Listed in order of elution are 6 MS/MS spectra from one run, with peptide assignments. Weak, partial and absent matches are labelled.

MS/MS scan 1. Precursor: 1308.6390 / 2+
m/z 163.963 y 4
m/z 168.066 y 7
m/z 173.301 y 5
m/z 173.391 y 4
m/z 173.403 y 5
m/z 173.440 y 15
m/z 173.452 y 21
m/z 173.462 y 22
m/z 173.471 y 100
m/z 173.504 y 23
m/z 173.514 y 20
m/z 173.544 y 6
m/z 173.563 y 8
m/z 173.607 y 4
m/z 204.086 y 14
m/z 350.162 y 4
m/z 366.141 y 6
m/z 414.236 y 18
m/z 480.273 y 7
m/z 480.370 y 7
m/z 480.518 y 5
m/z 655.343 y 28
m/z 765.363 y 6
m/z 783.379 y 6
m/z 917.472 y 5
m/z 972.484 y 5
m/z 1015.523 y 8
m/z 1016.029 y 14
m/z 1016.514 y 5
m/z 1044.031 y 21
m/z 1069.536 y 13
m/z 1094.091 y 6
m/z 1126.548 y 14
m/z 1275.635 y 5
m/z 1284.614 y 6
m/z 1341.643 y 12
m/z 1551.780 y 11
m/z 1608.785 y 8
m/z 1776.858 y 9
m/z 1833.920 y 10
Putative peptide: GNDGSVGPVGPAGPIGSAGPP(ox)GFP(ox)GAP(ox)GPK (doubtful, 35%); other (leaning, 65%)
Measured neutral mass: 2615.263 Da
Peak assignments:
m/z 163.963 y 4 assignment unknown
m/z 168.066 y 7 assignment unknown
m/z 173.301 y 5 assignment unknown
m/z 173.391 y 4 assignment unknown
m/z 173.403 y 5 assignment unknown
m/z 173.440 y 15 assignment unknown
m/z 173.452 y 21 assignment unknown
m/z 173.462 y 22 assignment unknown
m/z 173.471 y 100 assignment unknown
m/z 173.504 y 23 assignment unknown
m/z 173.514 y 20 assignment unknown
m/z 173.544 y 6 assignment unknown
m/z 173.563 y 8 assignment unknown
m/z 173.607 y 4 assignment unknown
m/z 204.086 y 14 assignment unknown
m/z 350.162 y 4 assignment unknown
m/z 366.141 y 6 assignment unknown
m/z 414.236 y 18 assignment y4
m/z 480.273 y 7 assignment unknown
m/z 480.370 y 7 assignment unknown
m/z 480.518 y 5 assignment unknown
m/z 655.343 y 28 assignment y7
m/z 765.363 y 6 assignment b9-H2O
m/z 783.379 y 6 assignment unknown
m/z 917.472 y 5 assignment y21^2
m/z 972.484 y 5 assignment y10
m/z 1015.523 y 8 assignment y23^2
m/z 1016.029 y 14 assignment y23^2+i
m/z 1016.514 y 5 assignment unknown
m/z 1044.031 y 21 assignment y24^2
m/z 1069.536 y 13 assignment y11
m/z 1094.091 y 6 assignment unknown
m/z 1126.548 y 14 assignment y12
m/z 1275.635 y 5 assignment b15
m/z 1284.614 y 6 assignment y14
m/z 1341.643 y 12 assignment y15
m/z 1551.780 y 11 assignment y17
m/z 1608.785 y 8 assignment y18
m/z 1776.858 y 9 assignment unknown
m/z 1833.920 y 10 assignment y21

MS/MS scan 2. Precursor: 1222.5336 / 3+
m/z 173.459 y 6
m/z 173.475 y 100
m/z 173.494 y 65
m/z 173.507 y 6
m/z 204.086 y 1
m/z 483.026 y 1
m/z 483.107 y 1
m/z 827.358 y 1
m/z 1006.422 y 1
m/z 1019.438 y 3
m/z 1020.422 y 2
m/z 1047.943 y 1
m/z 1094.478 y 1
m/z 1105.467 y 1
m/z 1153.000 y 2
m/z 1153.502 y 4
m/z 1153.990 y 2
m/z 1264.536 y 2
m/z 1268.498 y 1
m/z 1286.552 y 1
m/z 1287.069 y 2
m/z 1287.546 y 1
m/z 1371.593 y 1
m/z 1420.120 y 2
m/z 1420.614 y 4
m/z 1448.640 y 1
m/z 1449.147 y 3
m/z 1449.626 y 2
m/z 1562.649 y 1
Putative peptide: GSQGSQGPAGPP(ox)GPP(ox)GPP(ox)GPPGPSGGGYDFGYEGDFYR (doubtful, 30%); other (leaning, 70%)
Measured neutral mass: 3664.579 Da
Peak assignments:
m/z 173.459 y 6 assignment unknown
m/z 173.475 y 100 assignment unknown
m/z 173.494 y 65 assignment unknown
m/z 173.507 y 6 assignment unknown
m/z 204.086 y 1 assignment unknown
m/z 483.026 y 1 assignment unknown
m/z 483.107 y 1 assignment unknown
m/z 827.358 y 1 assignment b10
m/z 1006.422 y 1 assignment y8
m/z 1019.438 y 3 assignment y19^2
m/z 1020.422 y 2 assignment b12-NH3
m/z 1047.943 y 1 assignment y20^2
m/z 1094.478 y 1 assignment b13
m/z 1105.467 y 1 assignment unknown
m/z 1153.000 y 2 assignment y22^2
m/z 1153.502 y 4 assignment y9
m/z 1153.990 y 2 assignment unknown
m/z 1264.536 y 2 assignment unknown
m/z 1268.498 y 1 assignment y10
m/z 1286.552 y 1 assignment y25^2
m/z 1287.069 y 2 assignment unknown
m/z 1287.546 y 1 assignment b15-NH3
m/z 1371.593 y 1 assignment y27^2
m/z 1420.120 y 2 assignment y28^2
m/z 1420.614 y 4 assignment y28^2+i
m/z 1448.640 y 1 assignment y29^2
m/z 1449.147 y 3 assignment y29^2+i
m/z 1449.626 y 2 assignment unknown
m/z 1562.649 y 1 assignment unknown

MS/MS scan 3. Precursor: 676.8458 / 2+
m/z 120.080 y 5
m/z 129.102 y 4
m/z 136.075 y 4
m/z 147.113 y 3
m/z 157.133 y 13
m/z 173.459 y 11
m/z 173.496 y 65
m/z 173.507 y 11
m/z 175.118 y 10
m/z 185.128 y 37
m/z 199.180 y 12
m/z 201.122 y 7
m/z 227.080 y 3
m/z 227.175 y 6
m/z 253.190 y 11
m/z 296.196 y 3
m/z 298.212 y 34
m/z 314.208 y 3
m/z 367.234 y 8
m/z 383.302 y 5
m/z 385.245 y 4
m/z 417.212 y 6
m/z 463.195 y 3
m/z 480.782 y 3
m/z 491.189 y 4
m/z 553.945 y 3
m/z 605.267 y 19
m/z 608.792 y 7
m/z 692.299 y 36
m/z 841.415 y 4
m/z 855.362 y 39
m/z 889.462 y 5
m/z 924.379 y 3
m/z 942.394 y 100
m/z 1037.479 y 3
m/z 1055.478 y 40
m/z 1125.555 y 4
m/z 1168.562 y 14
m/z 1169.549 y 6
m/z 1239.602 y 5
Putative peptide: IALLSYSPW(diox)DR (fairly confident, 85%); other (doubtful, 15%)
Formula: C62H93N15O19 | Theoretical neutral mass: 1351.6772 Da | Measured neutral mass: 1351.677 Da | Residues the ladder does not order: P8-D10
Peak assignments:
m/z 120.080 y 5 assignment unknown
m/z 129.102 y 4 assignment unknown
m/z 136.075 y 4 assignment immonium Y
m/z 147.113 y 3 assignment unknown
m/z 157.133 y 13 assignment a2
m/z 173.459 y 11 assignment unknown
m/z 173.496 y 65 assignment unknown
m/z 173.507 y 11 assignment unknown
m/z 175.118 y 10 assignment y1
m/z 185.128 y 37 assignment b2
m/z 199.180 y 12 assignment int(LL-CO)
m/z 201.122 y 7 assignment int(LS)
m/z 227.080 y 3 assignment unknown
m/z 227.175 y 6 assignment int(LL)
m/z 253.190 y 11 assignment unknown
m/z 296.196 y 3 assignment int(LLS-H2O)
m/z 298.212 y 34 assignment b3
m/z 314.208 y 3 assignment int(LLS)
m/z 367.234 y 8 assignment unknown
m/z 383.302 y 5 assignment unknown
m/z 385.245 y 4 assignment int(ALLS)
m/z 417.212 y 6 assignment unknown
m/z 463.195 y 3 assignment unknown
m/z 480.782 y 3 assignment unknown
m/z 491.189 y 4 assignment y3-NH3
m/z 553.945 y 3 assignment unknown
m/z 605.267 y 19 assignment y4
m/z 608.792 y 7 assignment unknown
m/z 692.299 y 36 assignment y5
m/z 841.415 y 4 assignment unknown
m/z 855.362 y 39 assignment y6
m/z 889.462 y 5 assignment unknown
m/z 924.379 y 3 assignment y7-H2O
m/z 942.394 y 100 assignment y7
m/z 1037.479 y 3 assignment unknown
m/z 1055.478 y 40 assignment y8
m/z 1125.555 y 4 assignment unknown
m/z 1168.562 y 14 assignment y9
m/z 1169.549 y 6 assignment unknown
m/z 1239.602 y 5 assignment y10

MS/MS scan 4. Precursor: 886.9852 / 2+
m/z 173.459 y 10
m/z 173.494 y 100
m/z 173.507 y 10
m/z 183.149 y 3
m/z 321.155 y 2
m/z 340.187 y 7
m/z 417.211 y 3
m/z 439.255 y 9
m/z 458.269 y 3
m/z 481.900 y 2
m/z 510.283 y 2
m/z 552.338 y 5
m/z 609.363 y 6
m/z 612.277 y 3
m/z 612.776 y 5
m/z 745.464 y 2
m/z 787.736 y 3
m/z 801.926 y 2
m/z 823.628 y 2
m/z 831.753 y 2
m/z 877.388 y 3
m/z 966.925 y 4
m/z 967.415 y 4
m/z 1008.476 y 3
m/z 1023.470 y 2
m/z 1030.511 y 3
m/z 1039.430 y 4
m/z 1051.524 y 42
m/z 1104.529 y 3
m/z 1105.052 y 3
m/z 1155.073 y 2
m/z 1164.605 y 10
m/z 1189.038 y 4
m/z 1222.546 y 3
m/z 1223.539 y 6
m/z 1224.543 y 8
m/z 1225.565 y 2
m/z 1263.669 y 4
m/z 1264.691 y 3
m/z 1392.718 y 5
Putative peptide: GIPIEVIP(ox)M(ox)AYVPVSR (doubtful, 35%); other (leaning, 65%)
Measured neutral mass: 1771.956 Da
Peak assignments:
m/z 173.459 y 10 assignment unknown
m/z 173.494 y 100 assignment unknown
m/z 173.507 y 10 assignment unknown
m/z 183.149 y 3 assignment unknown
m/z 321.155 y 2 assignment unknown
m/z 340.187 y 7 assignment int(PIE)
m/z 417.211 y 3 assignment unknown
m/z 439.255 y 9 assignment int(PIEV)
m/z 458.269 y 3 assignment y4
m/z 481.900 y 2 assignment unknown
m/z 510.283 y 2 assignment b5
m/z 552.338 y 5 assignment int(PIEVI)
m/z 609.363 y 6 assignment b6
m/z 612.277 y 3 assignment unknown
m/z 612.776 y 5 assignment unknown
m/z 745.464 y 2 assignment unknown
m/z 787.736 y 3 assignment unknown
m/z 801.926 y 2 assignment y14^2
m/z 823.628 y 2 assignment unknown
m/z 831.753 y 2 assignment unknown
m/z 877.388 y 3 assignment unknown
m/z 966.925 y 4 assignment unknown
m/z 967.415 y 4 assignment unknown
m/z 1008.476 y 3 assignment unknown
m/z 1023.470 y 2 assignment unknown
m/z 1030.511 y 3 assignment unknown
m/z 1039.430 y 4 assignment unknown
m/z 1051.524 y 42 assignment y9
m/z 1104.529 y 3 assignment unknown
m/z 1105.052 y 3 assignment unknown
m/z 1155.073 y 2 assignment unknown
m/z 1164.605 y 10 assignment y10
m/z 1189.038 y 4 assignment unknown
m/z 1222.546 y 3 assignment unknown
m/z 1223.539 y 6 assignment unknown
m/z 1224.543 y 8 assignment unknown
m/z 1225.565 y 2 assignment unknown
m/z 1263.669 y 4 assignment y11
m/z 1264.691 y 3 assignment unknown
m/z 1392.718 y 5 assignment y12

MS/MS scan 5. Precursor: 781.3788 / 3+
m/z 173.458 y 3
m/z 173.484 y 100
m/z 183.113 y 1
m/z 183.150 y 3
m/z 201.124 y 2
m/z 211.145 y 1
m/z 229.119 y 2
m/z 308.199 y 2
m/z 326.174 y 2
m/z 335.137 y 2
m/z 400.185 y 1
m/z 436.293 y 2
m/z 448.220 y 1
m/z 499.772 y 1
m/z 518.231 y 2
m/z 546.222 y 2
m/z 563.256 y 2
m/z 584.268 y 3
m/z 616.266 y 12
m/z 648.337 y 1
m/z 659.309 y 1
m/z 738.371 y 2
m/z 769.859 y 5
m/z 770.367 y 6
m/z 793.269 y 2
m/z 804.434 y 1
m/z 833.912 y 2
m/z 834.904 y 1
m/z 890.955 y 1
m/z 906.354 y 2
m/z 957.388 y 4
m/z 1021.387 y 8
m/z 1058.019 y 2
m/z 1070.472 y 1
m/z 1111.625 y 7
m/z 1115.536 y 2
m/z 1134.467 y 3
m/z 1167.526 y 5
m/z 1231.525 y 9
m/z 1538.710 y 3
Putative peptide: LDGNYLKPPIPLDLM(diox)M(ox)C(cm)FR (fairly confident, 85%); other (doubtful, 15%)
Formula: C104H164N24O31S3 | Theoretical neutral mass: 2341.1156 Da | Protein match: Proline and arginine rich end leucine rich repeat protein (PRELP, A0A8D0N186) | Protein's organism: Sus scrofa | Measured neutral mass: 2341.115 Da | Residues the ladder does not order: L1-D2, G3-N4, M15-R19
Peak assignments:
m/z 173.458 y 3 assignment unknown
m/z 173.484 y 100 assignment unknown
m/z 183.113 y 1 assignment unknown
m/z 183.150 y 3 assignment unknown
m/z 201.124 y 2 assignment a2
m/z 211.145 y 1 assignment unknown
m/z 229.119 y 2 assignment b2
m/z 308.199 y 2 assignment int(PPI)
m/z 326.174 y 2 assignment int(PLD)
m/z 335.137 y 2 assignment int(GNY)
m/z 400.185 y 1 assignment b4
m/z 436.293 y 2 assignment int(LKPP)
m/z 448.220 y 1 assignment int(GNYL)
m/z 499.772 y 1 assignment b9^2
m/z 518.231 y 2 assignment unknown
m/z 546.222 y 2 assignment b5-NH3
m/z 563.256 y 2 assignment b5
m/z 584.268 y 3 assignment y9-CH4SO^2
m/z 616.266 y 12 assignment y9^2
m/z 648.337 y 1 assignment unknown
m/z 659.309 y 1 assignment b6-NH3
m/z 738.371 y 2 assignment unknown
m/z 769.859 y 5 assignment y12^2
m/z 770.367 y 6 assignment y12^2+i
m/z 793.269 y 2 assignment y5
m/z 804.434 y 1 assignment b7
m/z 833.912 y 2 assignment y13^2
m/z 834.904 y 1 assignment unknown
m/z 890.955 y 1 assignment unknown
m/z 906.354 y 2 assignment y6
m/z 957.388 y 4 assignment y7-CH4SO
m/z 1021.387 y 8 assignment y7
m/z 1058.019 y 2 assignment unknown
m/z 1070.472 y 1 assignment y8-CH4SO
m/z 1111.625 y 7 assignment b10
m/z 1115.536 y 2 assignment unknown
m/z 1134.467 y 3 assignment y8
m/z 1167.526 y 5 assignment y9-CH4SO
m/z 1231.525 y 9 assignment y9
m/z 1538.710 y 3 assignment y12

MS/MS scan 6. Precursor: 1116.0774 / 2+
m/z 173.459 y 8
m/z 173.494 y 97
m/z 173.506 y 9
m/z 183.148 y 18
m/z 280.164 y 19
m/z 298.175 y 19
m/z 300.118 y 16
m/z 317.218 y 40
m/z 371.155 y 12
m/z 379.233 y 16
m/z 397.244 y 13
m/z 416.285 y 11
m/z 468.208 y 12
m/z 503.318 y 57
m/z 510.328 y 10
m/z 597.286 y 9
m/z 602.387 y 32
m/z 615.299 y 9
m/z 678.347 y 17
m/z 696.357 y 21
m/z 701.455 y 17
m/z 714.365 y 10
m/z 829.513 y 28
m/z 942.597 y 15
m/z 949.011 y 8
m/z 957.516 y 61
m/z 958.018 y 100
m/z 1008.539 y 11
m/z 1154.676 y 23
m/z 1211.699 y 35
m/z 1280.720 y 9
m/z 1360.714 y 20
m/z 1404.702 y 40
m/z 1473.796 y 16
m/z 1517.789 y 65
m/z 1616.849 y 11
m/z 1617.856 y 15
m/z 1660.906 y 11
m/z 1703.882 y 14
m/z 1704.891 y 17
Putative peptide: no reliable match
Measured neutral mass: 2230.140 Da

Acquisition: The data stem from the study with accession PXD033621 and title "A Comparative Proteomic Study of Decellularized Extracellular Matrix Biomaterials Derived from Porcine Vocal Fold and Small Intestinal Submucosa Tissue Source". The origin of the sample is Sus scrofa. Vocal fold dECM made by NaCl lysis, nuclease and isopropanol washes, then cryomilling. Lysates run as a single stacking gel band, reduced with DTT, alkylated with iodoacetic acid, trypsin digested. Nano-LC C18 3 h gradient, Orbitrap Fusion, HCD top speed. Sample details: material: small intestinal submucosa; treatment: decellularized (commercial). The protease used was trypsin. For these measurements the instrument was Orbitrap Fusion.